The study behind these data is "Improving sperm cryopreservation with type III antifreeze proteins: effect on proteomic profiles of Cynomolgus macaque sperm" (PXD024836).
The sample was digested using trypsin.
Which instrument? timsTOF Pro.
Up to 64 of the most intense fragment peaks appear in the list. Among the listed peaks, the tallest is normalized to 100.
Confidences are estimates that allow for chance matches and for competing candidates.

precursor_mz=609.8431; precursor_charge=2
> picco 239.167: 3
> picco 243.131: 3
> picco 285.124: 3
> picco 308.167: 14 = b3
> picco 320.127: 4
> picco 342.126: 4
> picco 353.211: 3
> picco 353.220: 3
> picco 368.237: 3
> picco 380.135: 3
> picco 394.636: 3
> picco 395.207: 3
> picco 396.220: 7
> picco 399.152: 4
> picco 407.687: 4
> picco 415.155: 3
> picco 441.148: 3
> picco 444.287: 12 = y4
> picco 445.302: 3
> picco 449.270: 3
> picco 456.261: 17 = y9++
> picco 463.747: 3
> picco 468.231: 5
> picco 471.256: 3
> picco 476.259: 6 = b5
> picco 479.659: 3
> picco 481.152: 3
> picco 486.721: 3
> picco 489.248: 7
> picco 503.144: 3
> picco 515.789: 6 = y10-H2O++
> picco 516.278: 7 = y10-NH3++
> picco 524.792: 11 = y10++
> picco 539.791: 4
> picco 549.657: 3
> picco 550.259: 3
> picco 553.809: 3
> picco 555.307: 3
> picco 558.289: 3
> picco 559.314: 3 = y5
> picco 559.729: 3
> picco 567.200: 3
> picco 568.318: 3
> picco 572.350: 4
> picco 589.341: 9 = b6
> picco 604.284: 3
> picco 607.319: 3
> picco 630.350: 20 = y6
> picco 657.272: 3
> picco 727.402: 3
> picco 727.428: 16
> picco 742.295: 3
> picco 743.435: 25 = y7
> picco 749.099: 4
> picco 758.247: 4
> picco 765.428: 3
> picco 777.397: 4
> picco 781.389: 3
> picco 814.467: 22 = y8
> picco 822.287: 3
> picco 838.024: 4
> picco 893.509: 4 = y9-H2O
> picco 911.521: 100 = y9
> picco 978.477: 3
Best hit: LGHPALADVLGR (very strong)
Chemical formula: C54H91N17O15; Monoisotopic mass: 1217.6881 Da; Mass error: -13.5 ppm; Intensity explained: 59%; Backbone bonds with an ion: 7 of 11; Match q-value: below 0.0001; Order not shown by the fragments: L1-G2, V9-R12